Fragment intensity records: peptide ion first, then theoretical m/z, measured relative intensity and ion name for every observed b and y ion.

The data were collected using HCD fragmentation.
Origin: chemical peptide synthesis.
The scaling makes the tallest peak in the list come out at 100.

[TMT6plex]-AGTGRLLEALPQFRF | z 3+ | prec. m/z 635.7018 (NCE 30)
120.081 12 immonium F
166.086 7 y1+
301.207 7 b1+
322.187 3 y2+
336.703 43 b5++
347.687 17 y5++
358.229 3 b2+
393.245 5 b6++
449.787 7 b7++
459.276 4 b3+
469.256 3 y3+
514.309 53 b8++
516.298 3 b4+
549.827 25 b9++
597.314 3 y4+
606.369 100 b10++
654.896 5 b11++
694.367 47 y5+
718.925 38 b12++
792.459 12 b13++
802.949 8 y14++
807.451 8 y6+
878.488 20 y7+
1007.531 8 y8+
1120.615 4 y9+
1211.731 1 b10+
1233.699 5 y10+

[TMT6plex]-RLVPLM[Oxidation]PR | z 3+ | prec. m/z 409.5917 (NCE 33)
175.119 24 y1+
193.639 64 b1++
250.181 35 b2++
272.172 26 y2+
299.716 55 b3++
315.176 29 y5++
348.242 29 b4++
386.271 11 b1+
404.784 100 b5++
419.207 15 y3+
478.302 33 b6++
499.355 4 b2+
532.291 11 y4+
598.424 12 b3+
629.344 32 y5+
728.412 2 y6+
808.561 8 b5+

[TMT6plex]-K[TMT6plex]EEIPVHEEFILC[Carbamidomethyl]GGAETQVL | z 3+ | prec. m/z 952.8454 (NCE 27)
132.102 7 y1+
231.170 20 y2+
359.229 8 y3+
423.260 7 b3++
460.277 7 y4+
479.802 12 b4++
528.329 2 b5++
577.863 15 b6++
587.428 3 b1+
646.392 19 b7++
710.914 20 b8++
774.399 4 y8+
775.435 42 b9++
845.513 5 b3+
848.969 74 b10++
905.511 100 b11++
934.430 3 y9+
958.597 18 b4+
962.053 73 b12++
1042.069 16 b13++
1070.579 10 b14++
1099.090 18 b15++
1134.609 27 b16++
1154.719 7 b6+
1199.130 41 b17++
1249.654 12 b18++
1313.683 11 b19++

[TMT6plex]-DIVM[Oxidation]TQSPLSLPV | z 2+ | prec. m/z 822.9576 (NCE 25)
215.139 100 y2+
328.223 7 y3+
557.350 5 b3+
625.392 4 y6+
704.385 7 b4+
805.433 4 b5+
933.491 23 b6+
1020.523 52 b7+
1230.660 6 b9+
1300.718 2 y12+
1317.692 8 b10+
1430.776 35 b11+

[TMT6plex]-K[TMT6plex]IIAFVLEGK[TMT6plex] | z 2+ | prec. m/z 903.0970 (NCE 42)
376.276 25 y1+
433.297 60 y2+
516.354 17 b5++
562.340 28 y3+
565.889 10 b6++
587.428 100 b1+
622.431 5 b7++
675.424 25 y4+
700.512 53 b2+
774.492 12 y5+
813.596 41 b3+
884.633 45 b4+
921.561 17 y6+
992.598 18 y7+
1031.702 40 b5+
1105.682 13 y8+
1130.770 23 b6+
1218.766 11 y9+
1243.854 11 b7+
1372.897 13 b8+

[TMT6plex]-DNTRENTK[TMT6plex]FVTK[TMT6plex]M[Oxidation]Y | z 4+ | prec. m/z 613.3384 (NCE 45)
182.081 12 y1+
329.117 3 y2+
345.197 100 b1+
358.698 25 b4++
423.219 5 b5++
459.240 46 b2+
473.265 10 b8+++
480.241 11 b6++
522.288 9 b9+++
530.765 5 b7++
555.310 8 b10+++
560.288 28 b3+
588.993 7 b11+++
686.374 4 y3+
709.394 5 b8++
716.389 7 b4+
782.928 11 b9++
832.462 5 b10++
882.986 8 b11++
1060.522 10 b7+

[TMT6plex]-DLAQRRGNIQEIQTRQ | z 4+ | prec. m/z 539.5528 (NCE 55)
147.076 24 y1+
303.178 7 y2+
323.865 7 b6+++
342.872 2 b7+++
345.197 100 b1+
380.886 10 b8+++
404.225 34 y3+
407.243 6 b5++
418.581 2 b9+++
458.281 41 b2+
461.267 5 b10+++
504.281 2 b11+++
513.804 3 b7++
529.318 20 b3+
532.284 15 y4+
570.825 5 b8++
627.367 5 b9++
645.368 6 y5+
657.377 8 b4+
691.397 2 b10++
755.918 1 b11++
774.410 4 y6+
813.478 2 b5+
902.469 1 y7+

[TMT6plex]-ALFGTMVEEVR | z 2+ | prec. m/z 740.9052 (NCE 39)
175.119 61 y1+
274.187 100 y2+
301.207 81 b1+
403.230 25 y3+
414.291 53 b2+
532.273 6 y4+
561.360 21 b3+
618.381 13 b4+
631.341 6 y5+
719.429 39 b5+
762.381 6 y6+
850.469 37 b6+
863.429 4 y7+
920.451 23 y8+
949.538 17 b7+
1067.519 27 y9+
1078.580 19 b8+
1180.603 23 y10+
1207.623 20 b9+
1306.691 7 b10+

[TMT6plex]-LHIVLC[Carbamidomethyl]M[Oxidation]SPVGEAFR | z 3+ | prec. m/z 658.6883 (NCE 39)
175.119 16 y1+
240.660 14 b2++
297.202 39 b3++
322.187 3 y2+
343.254 23 b1+
346.736 35 b4++
388.208 5 y7++
393.224 13 y3+
403.279 11 b5++
480.313 100 b2+
483.294 4 b6++
522.267 2 y4+
579.289 23 y5+
593.397 42 b3+
678.357 10 y6+
692.466 23 b4+
775.410 31 y7+
805.550 9 b5+
862.442 14 y8+
965.580 1 b6+
1009.477 2 y9+